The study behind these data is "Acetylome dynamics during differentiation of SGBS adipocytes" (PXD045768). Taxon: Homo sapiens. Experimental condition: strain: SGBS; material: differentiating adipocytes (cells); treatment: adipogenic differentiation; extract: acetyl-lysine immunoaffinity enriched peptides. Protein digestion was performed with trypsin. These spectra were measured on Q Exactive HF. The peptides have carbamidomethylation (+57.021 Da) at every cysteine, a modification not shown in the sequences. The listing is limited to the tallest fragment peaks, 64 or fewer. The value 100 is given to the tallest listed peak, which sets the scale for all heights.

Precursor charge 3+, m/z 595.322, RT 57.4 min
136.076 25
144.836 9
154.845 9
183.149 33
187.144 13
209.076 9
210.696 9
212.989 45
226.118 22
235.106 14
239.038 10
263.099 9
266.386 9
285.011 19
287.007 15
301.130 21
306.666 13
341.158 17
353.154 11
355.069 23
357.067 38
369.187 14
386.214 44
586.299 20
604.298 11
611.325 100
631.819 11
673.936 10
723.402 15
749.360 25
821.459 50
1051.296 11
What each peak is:
* 136.076 = immonium Y
* 226.118 = int(PQ)
* 235.106 = int(AY)
* 301.130 = b2
* 369.187 = y3-NH3
* 386.214 = y3
* 586.299 = b5
* 611.325 = y5
* 749.360 = b6
* 821.459 = y7
Best hit: YHTIAYLTPLPQPNR (90%)
PTMs: none | Monoisotopic mass: 1782.9417 Da | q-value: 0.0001 | Species: Homo sapiens | Cleavage: one end was not made by the enzyme | Residues the ladder does not order: Y1-H2, T3-A5, L7-T8, P9-L10, P11-Q12, P13-R15